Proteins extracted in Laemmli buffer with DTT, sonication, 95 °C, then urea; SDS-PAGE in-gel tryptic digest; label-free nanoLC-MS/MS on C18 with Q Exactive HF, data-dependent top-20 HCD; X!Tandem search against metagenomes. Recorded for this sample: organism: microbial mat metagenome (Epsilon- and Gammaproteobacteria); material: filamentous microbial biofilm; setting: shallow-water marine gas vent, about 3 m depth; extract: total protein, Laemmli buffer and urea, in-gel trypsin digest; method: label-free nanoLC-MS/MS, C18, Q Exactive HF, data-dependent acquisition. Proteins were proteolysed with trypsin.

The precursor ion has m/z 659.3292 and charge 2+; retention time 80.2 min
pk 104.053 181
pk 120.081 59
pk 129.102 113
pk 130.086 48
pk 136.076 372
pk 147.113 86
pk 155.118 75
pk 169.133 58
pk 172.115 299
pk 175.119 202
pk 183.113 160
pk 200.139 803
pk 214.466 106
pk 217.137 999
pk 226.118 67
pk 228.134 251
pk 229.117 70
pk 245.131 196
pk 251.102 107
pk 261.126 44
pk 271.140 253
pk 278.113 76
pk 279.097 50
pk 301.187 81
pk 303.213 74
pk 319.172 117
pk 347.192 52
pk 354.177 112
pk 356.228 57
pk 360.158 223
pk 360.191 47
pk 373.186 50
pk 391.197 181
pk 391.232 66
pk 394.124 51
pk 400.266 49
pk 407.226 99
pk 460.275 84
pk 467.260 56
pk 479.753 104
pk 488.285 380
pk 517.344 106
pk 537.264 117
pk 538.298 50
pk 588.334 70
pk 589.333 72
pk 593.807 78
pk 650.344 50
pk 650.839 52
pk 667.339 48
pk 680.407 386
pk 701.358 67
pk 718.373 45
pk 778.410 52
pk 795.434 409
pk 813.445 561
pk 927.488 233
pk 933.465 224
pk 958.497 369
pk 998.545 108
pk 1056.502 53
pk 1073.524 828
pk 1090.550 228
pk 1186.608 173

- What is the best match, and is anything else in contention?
  MLDYDYTIKR - 99%

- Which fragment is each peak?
  104.053	imm(M)
136.076	imm(Y)
175.119	y_1
217.137	a_2
229.117	int(LD)
245.131	b_2
251.102	int(DY-CO)
279.097	int(DY)
303.213	y_2
360.158	b_3
394.124	int(DYD)
479.753	y_7^2
517.344	y_4
537.264	y_8^2
593.807	y_9^2
680.407	y_5
778.410	y_6-NH3
795.434	y_6
958.497	y_7
1056.502	y_8-NH3
1073.524	y_8
1186.608	y_9

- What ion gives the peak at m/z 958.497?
  Ion: y_7. m/z: 958.497. Corresponds to the last 7 residues (YDYTIKR), charge 1+.

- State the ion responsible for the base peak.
  The peak at m/z 217.137 is assigned to a_2, which represents the first 2 residues (ML), charge 1+, minus CO.

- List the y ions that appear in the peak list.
  y1, y2, y4, y5, y6, y7, y8 and y9.